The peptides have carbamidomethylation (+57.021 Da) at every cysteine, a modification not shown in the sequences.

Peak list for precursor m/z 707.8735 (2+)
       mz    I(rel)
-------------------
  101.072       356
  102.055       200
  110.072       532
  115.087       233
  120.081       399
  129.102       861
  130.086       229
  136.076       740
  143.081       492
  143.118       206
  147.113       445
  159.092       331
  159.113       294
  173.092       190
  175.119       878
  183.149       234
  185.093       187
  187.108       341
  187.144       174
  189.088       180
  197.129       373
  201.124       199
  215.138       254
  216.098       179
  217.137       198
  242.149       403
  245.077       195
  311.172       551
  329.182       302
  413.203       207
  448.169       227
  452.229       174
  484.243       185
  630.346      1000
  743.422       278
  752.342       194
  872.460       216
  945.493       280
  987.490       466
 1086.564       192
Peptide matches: {"AAVSVDELPSVEAK": 0.99}
PTMs: none
Chemical formula: C61H103N15O23
Share of listed intensity explained: 46%
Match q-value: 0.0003
Fragment assignments:
- imm(E), 102.055
- a2, 115.087
- y1-H2O, 129.102
- y1-NH3, 130.086
- b2, 143.081
- y1, 147.113
- y2-NH3, 201.124
- b3, 242.149
- b4-H2O, 311.172
- b4, 329.182
- int PSVE, 413.203
- y6, 630.346
- y7, 743.422
- y8, 872.460
- y9, 987.490
- y10, 1086.564

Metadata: The peptides come from proteins digested with trypsin. Instrument = Q Exactive; fragmentation = HCD.